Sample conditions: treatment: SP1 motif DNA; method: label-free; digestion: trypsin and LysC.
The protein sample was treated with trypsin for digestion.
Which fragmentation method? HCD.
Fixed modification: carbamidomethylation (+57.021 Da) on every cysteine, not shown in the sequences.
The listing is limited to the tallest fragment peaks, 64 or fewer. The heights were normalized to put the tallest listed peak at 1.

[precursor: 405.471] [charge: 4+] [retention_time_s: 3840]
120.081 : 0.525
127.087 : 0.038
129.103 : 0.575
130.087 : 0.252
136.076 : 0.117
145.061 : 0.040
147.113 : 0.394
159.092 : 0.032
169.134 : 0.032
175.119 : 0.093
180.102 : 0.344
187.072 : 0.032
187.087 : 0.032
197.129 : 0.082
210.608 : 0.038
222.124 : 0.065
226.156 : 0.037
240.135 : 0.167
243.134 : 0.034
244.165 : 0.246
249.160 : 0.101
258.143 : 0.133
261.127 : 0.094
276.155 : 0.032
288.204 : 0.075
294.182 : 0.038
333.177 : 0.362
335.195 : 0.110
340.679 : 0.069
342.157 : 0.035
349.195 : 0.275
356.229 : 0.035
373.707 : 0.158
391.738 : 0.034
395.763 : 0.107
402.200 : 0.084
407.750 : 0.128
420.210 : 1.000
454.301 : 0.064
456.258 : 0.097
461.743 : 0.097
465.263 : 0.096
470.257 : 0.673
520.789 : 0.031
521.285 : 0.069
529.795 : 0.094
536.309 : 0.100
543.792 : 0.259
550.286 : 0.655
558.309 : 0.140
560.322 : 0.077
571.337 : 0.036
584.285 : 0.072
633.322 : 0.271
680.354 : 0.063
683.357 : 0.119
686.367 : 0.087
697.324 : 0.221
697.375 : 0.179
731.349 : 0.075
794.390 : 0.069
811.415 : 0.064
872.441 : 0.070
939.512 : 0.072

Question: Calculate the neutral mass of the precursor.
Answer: Multiplying (m/z − 1.00728) by 4 gives a neutral mass of 1617.855 Da.

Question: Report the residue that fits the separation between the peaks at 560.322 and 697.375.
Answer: The difference is 137.053, which corresponds to histidine (H), residue mass 137.059.

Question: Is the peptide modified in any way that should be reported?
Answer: Nope.

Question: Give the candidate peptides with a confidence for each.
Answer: KQVFGHLEFLSGEK
Confidence: very strong, 99%

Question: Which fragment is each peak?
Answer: F immonium = 120.081, y1-H2O = 129.103, y1-NH3 = 130.087, internal SG = 145.061, y1 = 147.113, internal GE = 187.072, y4²⁺ = 210.608, b2-NH3 = 240.135, internal LE = 243.134, y2-H2O = 258.143, y2 = 276.155, y3 = 333.177, y6²⁺ = 340.679, internal FGH = 342.157, b6²⁺ = 349.195, b3 = 356.229, y4-H2O = 402.200, y4 = 420.210, y8²⁺ = 461.743, b8²⁺ = 470.257, b9²⁺ = 543.792, b5 = 560.322, y6 = 680.354, b6 = 697.375, b8 = 939.512

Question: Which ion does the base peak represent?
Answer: At m/z 420.210 the ion is y4, which denotes the last 4 residues (SGEK), charge 1+.

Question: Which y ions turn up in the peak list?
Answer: y1, y2, y3, y4, y6 and y8.

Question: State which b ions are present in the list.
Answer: b3, b5, b6, b8 and b9.

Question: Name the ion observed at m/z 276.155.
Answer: For m/z 276.155, the assignment is y2: the last 2 residues (EK), charge 1+.